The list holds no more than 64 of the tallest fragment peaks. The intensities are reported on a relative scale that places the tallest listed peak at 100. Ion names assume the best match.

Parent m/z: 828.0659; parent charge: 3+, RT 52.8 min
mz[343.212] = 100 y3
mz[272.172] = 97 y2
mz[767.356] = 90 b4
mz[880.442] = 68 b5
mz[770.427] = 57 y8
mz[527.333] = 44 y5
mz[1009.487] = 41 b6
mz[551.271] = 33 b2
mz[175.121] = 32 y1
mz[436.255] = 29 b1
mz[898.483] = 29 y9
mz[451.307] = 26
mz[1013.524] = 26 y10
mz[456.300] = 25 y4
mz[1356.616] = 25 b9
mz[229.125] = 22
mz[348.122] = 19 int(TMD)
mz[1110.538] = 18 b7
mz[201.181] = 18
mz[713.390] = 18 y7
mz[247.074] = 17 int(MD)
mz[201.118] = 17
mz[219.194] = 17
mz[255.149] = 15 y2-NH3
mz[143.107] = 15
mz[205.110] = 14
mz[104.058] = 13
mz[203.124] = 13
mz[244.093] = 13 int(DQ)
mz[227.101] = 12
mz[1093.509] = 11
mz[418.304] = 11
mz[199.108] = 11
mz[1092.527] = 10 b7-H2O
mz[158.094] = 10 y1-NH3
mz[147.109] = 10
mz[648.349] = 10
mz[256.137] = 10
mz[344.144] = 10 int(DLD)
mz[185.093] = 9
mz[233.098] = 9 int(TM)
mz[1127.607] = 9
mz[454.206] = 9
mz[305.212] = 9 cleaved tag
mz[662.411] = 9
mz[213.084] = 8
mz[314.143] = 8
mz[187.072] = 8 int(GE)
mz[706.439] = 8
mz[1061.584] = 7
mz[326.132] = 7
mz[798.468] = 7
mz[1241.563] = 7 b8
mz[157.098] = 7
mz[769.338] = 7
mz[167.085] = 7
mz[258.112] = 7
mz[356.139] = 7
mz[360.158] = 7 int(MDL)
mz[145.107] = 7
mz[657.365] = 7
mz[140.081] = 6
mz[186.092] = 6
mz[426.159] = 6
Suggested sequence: (itraq8)-MDTDLETMDLDQGGEALAPR
P(correct): 0.99
Chemical formula: C95[13C]7H168N27[15N]O39S2 | Theoretical neutral mass: 2481.1670 Da | Bonds covered: 17 of 19 | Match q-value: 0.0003 | Protein match: U5 small nuclear ribonucleoprotein 200 kDa helicase (SNRNP200, O75643) | Protein positions: 387-406 | Species: Homo sapiens | Precursor neutral mass: 2481.176 Da

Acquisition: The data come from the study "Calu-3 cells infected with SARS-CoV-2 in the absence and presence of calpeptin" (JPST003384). The biological source of the sample is Homo sapiens. The sample: strain: Calu-3; material: cells. Proteins were digested with trypsin. Measurements were performed with TripleTOF 5600 as the instrument.